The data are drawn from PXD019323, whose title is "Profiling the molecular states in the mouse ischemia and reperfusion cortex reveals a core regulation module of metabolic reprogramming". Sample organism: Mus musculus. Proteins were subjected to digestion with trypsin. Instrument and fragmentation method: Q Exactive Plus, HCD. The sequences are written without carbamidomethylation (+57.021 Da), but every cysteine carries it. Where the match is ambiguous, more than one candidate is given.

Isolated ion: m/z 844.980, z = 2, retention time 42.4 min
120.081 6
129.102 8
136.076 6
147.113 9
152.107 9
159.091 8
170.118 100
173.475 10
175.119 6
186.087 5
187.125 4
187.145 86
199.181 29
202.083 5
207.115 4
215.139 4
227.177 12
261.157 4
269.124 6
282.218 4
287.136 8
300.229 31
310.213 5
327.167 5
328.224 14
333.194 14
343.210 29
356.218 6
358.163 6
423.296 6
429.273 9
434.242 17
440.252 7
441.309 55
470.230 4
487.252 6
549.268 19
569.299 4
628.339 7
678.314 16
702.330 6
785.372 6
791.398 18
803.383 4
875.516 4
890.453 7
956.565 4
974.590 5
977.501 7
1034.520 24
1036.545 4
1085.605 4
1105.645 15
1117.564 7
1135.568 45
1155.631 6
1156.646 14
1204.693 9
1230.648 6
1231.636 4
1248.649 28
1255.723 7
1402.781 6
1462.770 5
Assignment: LLK(hib)LTGSVLEDTWK
Reliability: 0.90
Elemental formula: C78H129N17O24; Calculated mass: 1687.9396 Da; Share of listed intensity explained: 60%; Bond coverage: 12 of 13; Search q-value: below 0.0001; Protein: Polyadenylate-binding protein-interacting protein 1 (Paip1, Q8VE62); Position in protein: 243-256; Observed mass: 1687.945 Da; Residues the ladder does not order: none
Annotated peaks: int LT-CO (187.15) | b3 (441.31) | y10 (1135.57) | int LK(hib)-CO (300.23) | a2 (199.18) | y11 (1248.65) | y9 (1034.52) | y4 (549.27) | y6 (791.40) | y3 (434.24) | y5 (678.31) | int LK(hib) (328.22) | y2 (333.19) | b2 (227.18) | y1 (147.11) | int K(hib)LT (429.27) | y1-H2O (129.10) | W immonium (159.09) | y10-H2O (1117.56) | y7 (890.45) | b11 (1255.72) | y8 (977.50) | b3-H2O (423.30) | int LED (358.16) | y11-H2O (1230.65) | y12 (1462.77) | int LT (215.14) | y11-NH3 (1231.64)